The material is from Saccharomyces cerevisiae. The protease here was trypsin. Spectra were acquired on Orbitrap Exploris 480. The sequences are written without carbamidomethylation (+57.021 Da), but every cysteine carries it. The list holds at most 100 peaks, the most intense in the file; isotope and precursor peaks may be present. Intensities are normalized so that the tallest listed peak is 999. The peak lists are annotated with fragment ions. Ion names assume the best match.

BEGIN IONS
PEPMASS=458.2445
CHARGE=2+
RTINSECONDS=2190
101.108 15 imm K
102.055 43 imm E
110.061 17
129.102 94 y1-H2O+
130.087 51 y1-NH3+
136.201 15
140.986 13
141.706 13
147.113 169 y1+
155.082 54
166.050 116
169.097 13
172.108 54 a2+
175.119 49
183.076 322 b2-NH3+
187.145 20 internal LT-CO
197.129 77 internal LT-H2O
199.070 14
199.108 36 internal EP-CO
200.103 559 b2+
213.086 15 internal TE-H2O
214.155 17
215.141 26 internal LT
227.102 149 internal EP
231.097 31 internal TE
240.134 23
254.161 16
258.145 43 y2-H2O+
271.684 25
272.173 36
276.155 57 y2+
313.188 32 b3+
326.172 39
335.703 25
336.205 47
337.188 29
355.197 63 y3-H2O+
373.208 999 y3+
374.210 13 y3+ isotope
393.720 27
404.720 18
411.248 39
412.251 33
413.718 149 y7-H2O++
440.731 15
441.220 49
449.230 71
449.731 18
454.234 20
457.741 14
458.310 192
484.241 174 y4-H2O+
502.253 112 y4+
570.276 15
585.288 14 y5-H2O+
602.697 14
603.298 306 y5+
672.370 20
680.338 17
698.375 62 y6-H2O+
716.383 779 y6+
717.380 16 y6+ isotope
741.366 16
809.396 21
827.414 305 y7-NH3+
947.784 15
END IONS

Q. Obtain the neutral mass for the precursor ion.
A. A neutral mass of 914.474 Da follows from (m/z − 1.00728) × 2.

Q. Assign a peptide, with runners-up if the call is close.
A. AQLTEPEK (confidence 99%)

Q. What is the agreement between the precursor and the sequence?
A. Computed m/z 458.2427, giving +3.9 ppm error.

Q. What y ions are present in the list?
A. y1, y2, y3, y4, y5 and y6.

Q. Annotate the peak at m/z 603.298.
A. The peak at m/z 603.298 comes from y5+, that is, the last 5 residues (TEPEK), charge 1+.